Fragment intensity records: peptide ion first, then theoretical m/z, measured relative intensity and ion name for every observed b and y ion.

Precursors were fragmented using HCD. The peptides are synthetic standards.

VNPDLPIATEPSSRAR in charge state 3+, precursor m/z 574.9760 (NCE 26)
755.405  10000 "y14²⁺"
592.823  4690 "y11²⁺"
649.365  1947 "y12²⁺"
214.119  1301 "b2"
706.878  824 "y13²⁺"
812.426  351 "y15²⁺"
544.296  311 "y10²⁺"
487.754  243 "y9²⁺"
673.374  164 "y6"
337.191  146 "y6²⁺"
539.282  68 "b5"
452.236  64 "y8²⁺"

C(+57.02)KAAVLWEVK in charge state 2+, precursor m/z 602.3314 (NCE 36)
915.530  10000 "y8"
246.181  8398 "y2"
147.113  6460 "y1"
561.303  6221 "y4"
844.493  5059 "y7"
360.170  4895 "b3"
289.133  4316 "b2"
674.387  4189 "y5"
643.360  3765 "b6"
375.224  3201 "y3"
773.456  2766 "y6"
530.276  2371 "b5"
829.439  1912 "b7"
431.207  1631 "b4"
958.482  1512 "b8"
522.316  1200 "y9²⁺"
529.279  341 "b9²⁺"
1043.625  261 "y9"

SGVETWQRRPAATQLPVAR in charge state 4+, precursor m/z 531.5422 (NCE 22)
784.900  10000 "b14²⁺"
442.277  8960 "y4"
841.442  2837 "b15²⁺"
221.642  2656 "y4²⁺"
720.871  1321 "b13²⁺"
523.602  937 "b14³⁺"
627.346  820 "y16³⁺"
555.361  614 "y5"
660.369  495 "y17³⁺"
345.224  406 "y3"
679.376  399 "y18³⁺"
480.916  317 "b13³⁺"
670.347  295 "b12²⁺"
561.297  253 "b15³⁺"
246.156  201 "y2"
278.184  181 "y5²⁺"
145.061  98 "b2"
244.129  94 "b3"
175.119  81 "y1"
599.310  70 "b10²⁺"
584.332  60 "y15³⁺"

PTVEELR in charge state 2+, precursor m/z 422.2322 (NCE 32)
746.404  10000 "y6"
645.357  6733 "y5"
546.288  3091 "y4"
288.203  2993 "y2"
199.108  1691 "b2"
175.119  1537 "y1"
417.246  1261 "y3"
427.219  136 "b4"
298.176  115 "b3"
556.261  109 "b5"

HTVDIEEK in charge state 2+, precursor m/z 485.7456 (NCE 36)
239.114  10000 "b2"
147.113  8892 "y1"
453.209  7339 "b4"
566.293  4707 "b5"
276.155  3862 "y2"
695.336  3325 "b6"
518.282  2505 "y4"
633.309  2177 "y5"
405.198  2117 "y3"
833.425  1810 "y7"
338.182  1526 "b3"
732.377  1515 "y6"

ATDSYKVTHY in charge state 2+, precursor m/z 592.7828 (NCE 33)
1012.473  10000 "y8"
319.140  9507 "y2"
557.264  8501 "y9²⁺"
647.351  7383 "y5"
420.188  6343 "y3"
506.740  6284 "y8²⁺"
173.092  6279 "b2"
897.446  5469 "y7"
866.425  5073 "b8"
519.256  4910 "y4"
810.414  4666 "y6"
449.227  4304 "y7²⁺"
502.246  2717 "b9²⁺"
375.151  2415 "b4"
765.378  2202 "b7"
182.081  1957 "y1"
288.119  1924 "b3"
1113.521  1213 "y9"
1003.484  1072 "b9"
405.711  718 "y6²⁺"
538.214  718 "b5"
666.309  706 "b6"
324.179  477 "y5²⁺"